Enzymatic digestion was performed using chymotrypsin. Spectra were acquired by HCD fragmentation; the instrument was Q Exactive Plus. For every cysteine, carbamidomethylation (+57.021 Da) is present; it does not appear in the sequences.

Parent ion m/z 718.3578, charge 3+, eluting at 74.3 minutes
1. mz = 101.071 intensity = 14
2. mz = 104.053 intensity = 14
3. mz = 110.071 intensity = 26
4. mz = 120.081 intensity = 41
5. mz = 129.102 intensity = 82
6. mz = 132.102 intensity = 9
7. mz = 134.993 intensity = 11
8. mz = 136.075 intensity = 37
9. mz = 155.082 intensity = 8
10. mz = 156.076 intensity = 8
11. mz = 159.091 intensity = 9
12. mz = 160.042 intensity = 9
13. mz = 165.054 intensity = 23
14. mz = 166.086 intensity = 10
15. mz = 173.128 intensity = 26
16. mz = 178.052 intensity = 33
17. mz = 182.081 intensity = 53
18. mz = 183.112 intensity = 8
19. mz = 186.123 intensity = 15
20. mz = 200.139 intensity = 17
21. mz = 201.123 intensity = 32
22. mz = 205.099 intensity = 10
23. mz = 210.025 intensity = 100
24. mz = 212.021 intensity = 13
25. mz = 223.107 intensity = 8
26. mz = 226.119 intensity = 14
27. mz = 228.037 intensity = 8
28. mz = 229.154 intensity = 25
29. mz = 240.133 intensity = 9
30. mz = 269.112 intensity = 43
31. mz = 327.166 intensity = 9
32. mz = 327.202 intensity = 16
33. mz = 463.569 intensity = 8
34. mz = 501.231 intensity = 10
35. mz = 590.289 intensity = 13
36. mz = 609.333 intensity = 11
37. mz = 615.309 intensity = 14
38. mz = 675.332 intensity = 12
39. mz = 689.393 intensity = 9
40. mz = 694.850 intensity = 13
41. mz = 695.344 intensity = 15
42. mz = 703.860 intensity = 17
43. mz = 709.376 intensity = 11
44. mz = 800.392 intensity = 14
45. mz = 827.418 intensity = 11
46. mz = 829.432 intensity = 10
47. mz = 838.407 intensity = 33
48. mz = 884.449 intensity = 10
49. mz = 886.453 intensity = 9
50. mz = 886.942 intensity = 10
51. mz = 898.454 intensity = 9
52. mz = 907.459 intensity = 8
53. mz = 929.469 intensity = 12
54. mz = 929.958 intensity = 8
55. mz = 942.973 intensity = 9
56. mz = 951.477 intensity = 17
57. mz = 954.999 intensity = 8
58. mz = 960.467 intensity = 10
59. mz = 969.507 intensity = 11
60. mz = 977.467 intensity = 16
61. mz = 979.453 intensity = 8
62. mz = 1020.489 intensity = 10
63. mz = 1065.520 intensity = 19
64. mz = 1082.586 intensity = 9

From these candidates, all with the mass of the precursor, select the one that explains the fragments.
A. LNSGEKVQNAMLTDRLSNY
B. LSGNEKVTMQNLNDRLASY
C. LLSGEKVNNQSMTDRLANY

(B)

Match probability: 99%
Annotated peaks: y_1 = 182.081, y_2 = 269.112, y_5 = 609.333, y_7 = 838.407, y_8 = 951.477, y_9 = 1065.520, y_18++ = 1020.489, b_2 = 201.123, b_5 = 501.231, b_8 = 829.432, b_9 = 960.467, b_16++ = 907.459, b_17++ = 942.973, b_2-H2O = 183.112, b_3-H2O = 240.133, b_16-H2O++ = 898.454, a_2 = 173.128, Imm-Q = 101.071, Imm-M = 104.053, Imm-Y = 136.075